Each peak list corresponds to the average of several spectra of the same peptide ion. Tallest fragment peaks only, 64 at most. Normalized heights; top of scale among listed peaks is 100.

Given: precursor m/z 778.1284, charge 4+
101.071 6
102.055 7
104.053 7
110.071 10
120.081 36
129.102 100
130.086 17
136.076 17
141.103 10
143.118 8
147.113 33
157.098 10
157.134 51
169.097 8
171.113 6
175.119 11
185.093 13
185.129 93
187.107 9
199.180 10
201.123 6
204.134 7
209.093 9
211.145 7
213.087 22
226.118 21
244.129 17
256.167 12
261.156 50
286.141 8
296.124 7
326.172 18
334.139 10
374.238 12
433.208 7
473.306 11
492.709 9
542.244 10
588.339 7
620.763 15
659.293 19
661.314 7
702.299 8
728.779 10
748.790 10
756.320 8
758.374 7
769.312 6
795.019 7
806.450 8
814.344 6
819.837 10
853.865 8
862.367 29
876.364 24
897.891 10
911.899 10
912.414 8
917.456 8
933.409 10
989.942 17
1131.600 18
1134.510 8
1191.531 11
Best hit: LAAPSEYNQVEYFSNVKPDLFADVINK + a potassium ion in place of a proton (+37.956 Da) (site open)
Conf.: good
Next best: none
Protein: Cytochrome bo(3) ubiquinol oxidase subunit 2 (cyoA, P0ABJ1); Residues: 254-280
Fragment matches: imm. Q at 101.071 | imm. E at 102.055 | imm. F at 120.081 | y1-H2O at 129.102 | y1-NH3 at 130.086 | imm. Y at 136.076 | int(AP-CO) at 141.103 | y1 at 147.113 | int(PS-CO) at 157.098 | a2 at 157.134 | int(AP) at 169.097 | int(PS) at 185.093 | b2 at 185.129 | int(PD) at 213.087 | y2-NH3 at 244.129 | b3 at 256.167 | y2 at 261.156 | int(ADV) at 286.141 | int(PDL) at 326.172 | int(FAD) at 334.139 | y3 at 374.238 | int(FADV) at 433.208 | y4 at 473.306 | y5 at 588.339 | y7 at 806.450 | b17²⁺ at 989.942 | y10 at 1131.600

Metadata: Source organism: Escherichia coli. Dissociation method: HCD.